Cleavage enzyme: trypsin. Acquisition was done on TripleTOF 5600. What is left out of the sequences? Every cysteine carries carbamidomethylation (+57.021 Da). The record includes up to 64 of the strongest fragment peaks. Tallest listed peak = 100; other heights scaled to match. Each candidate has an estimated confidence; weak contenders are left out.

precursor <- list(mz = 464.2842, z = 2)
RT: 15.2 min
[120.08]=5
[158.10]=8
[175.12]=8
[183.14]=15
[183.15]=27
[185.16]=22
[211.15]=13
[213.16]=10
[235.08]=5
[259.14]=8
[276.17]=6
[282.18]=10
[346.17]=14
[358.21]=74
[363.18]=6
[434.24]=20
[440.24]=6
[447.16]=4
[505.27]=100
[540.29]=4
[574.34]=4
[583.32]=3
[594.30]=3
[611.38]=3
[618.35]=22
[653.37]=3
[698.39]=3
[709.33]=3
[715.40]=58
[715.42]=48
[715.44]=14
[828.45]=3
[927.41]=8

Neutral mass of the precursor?
Result 926.554 Da; calc: (m/z − 1.00728) × 2.

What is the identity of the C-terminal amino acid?
That is arginine (R).

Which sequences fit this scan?
VIPIAASTR (confidence 0.99)

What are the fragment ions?
175.12,y1
185.16,a2
213.16,b2
259.14,y2-NH3
276.17,y2
282.18,PIA internal
346.17,y3-NH3
358.21,y7++
434.24,y4
505.27,y5
618.35,y6
698.39,y7-NH3
715.40,y7

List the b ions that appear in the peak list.
b2.

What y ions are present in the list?
y1, y2, y4, y5, y6 and y7.

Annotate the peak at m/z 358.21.
Ion y7++ is the peak at m/z 358.21: the last 7 residues (PIAASTR), charge 2+.